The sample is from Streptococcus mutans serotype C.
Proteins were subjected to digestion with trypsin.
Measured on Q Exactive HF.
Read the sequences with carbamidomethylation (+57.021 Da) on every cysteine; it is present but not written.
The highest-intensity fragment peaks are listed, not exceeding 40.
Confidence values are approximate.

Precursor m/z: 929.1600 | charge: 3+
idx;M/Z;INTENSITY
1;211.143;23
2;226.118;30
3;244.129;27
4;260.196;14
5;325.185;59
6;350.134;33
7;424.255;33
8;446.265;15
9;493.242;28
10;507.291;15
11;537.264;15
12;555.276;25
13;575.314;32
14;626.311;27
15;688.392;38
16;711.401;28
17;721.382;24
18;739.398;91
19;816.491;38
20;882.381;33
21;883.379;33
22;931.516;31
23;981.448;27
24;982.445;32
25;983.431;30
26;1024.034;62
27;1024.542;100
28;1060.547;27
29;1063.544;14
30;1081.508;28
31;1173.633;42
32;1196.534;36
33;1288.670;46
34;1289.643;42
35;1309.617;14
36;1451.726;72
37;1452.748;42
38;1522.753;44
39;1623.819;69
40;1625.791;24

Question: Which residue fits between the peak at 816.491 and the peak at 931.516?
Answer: Gap 115.025: aspartate (D), residue mass 115.027.

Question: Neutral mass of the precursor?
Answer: Mass (neutral) 2784.458 Da, computed as (m/z − 1.00728) × 3.

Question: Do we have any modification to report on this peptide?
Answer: Yes; cyclisation to pyroglutamate on the N-terminus.

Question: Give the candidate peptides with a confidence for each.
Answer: [-17.0265]-QVDKTALPINVTAYDLEDKLEITGR
Estimated probability: 0.99

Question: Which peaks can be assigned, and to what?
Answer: y18^2 iso1 1024.542 | b7 739.398 | y12 1451.726 | y14 1623.819 | y18^2 1024.034 | int PIN 325.185 | y11 1288.670 | y13 1522.753 | y10 1173.633 | y6 688.392 | y7 816.491 | int PINV 424.255 | int AYD 350.134 | y5 575.314 | y8 931.516 | a7 711.401 | b6 626.311 | y9 1060.547 | int DK 244.129 | b5 555.276 | b7-18 721.382 | int LP 211.143 | y4 446.265 | b5-18 537.264

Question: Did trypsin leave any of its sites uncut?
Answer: Yes: after K4 and K19 (2 in all).

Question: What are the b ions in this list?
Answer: b5, b6 and b7.